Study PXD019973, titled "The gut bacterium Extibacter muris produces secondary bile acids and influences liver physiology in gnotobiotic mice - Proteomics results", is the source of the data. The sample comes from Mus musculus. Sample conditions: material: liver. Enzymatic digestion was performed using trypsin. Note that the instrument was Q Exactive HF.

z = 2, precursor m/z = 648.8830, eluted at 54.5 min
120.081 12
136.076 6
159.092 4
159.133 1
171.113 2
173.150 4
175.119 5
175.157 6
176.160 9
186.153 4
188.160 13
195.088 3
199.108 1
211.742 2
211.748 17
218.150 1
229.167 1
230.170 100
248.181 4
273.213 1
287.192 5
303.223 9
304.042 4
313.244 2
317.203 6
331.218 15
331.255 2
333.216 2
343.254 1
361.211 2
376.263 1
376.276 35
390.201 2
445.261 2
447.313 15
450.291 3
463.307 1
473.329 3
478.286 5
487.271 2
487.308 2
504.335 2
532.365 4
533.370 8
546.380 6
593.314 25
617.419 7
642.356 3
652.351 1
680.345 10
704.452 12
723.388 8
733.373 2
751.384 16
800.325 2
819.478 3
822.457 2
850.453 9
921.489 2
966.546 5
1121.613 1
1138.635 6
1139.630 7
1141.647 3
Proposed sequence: (tmt)-TFDSAVAK(tmt)
Probability correct: 0.99
Other contenders: -
PTMs: a TMT 6/10/11-plex tag on the N-terminus and a TMT 6/10/11-plex tag on K8 | Elemental formula: C53[13C]8H99N11[15N]2O17 | Monoisotopic mass: 1295.7491 Da | Precursor mass error: +1.8 ppm | Intensity explained: 66% | Protein: MICOS complex subunit Mic60 (Immt, Q8CAQ8) | Position in protein: 443-450 | Protein's organism: Mus musculus | Measured neutral mass: 1295.751 Da | Residues whose order the peaks leave open: none
Peaks accounted for: 376.276 = y1, 447.313 = y2, 546.380 = y3, 617.419 = y4, 704.452 = y5, 819.478 = y6, 966.546 = y7, 331.218 = b1, 478.286 = b2, 593.314 = b3, 680.345 = b4, 751.384 = b5, 850.453 = b6, 921.489 = b7, 733.373 = b5-H2O, 303.223 = a1, 450.291 = a2, 652.351 = a4, 723.388 = a5, 822.457 = a6, 171.113 = int(AV), 120.081 = immonium F, 230.170 = intact tag